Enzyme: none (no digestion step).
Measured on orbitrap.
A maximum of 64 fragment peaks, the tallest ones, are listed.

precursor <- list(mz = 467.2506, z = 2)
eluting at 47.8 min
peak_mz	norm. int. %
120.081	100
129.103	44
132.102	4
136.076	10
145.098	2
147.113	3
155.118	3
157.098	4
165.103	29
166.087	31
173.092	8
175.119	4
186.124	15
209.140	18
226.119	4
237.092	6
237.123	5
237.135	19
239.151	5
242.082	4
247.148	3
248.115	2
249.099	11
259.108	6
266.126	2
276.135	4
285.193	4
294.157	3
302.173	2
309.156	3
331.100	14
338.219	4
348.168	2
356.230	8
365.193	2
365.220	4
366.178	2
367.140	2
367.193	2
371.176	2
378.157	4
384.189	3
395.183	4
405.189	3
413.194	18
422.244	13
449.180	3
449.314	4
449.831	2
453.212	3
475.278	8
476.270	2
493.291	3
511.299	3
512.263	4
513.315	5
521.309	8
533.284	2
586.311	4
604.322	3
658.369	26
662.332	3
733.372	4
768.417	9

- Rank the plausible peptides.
  FQHVGKAF
Estimated confidence: very high

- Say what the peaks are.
  F immonium: 120.081
internal VG-CO: 129.103
y1: 166.087
y6: 658.369
internal HV: 237.135
b3: 413.194
internal HV-CO: 209.140
internal GK: 186.124
y4: 422.244
b7: 768.417
internal VGKA: 356.230
y5: 521.309
b2-NH3: 259.108
y2: 237.123
b3-H2O: 395.183
internal VGK: 285.193
b4: 512.263
b2: 276.135
internal VG: 157.098
y3: 365.220
internal HVG: 294.157
internal QHV: 365.193
internal QH: 266.126

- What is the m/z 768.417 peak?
  At m/z 768.417 the ion is b7, which denotes the first 7 residues (FQHVGKA), charge 1+.

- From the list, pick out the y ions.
  y1, y2, y3, y4, y5 and y6.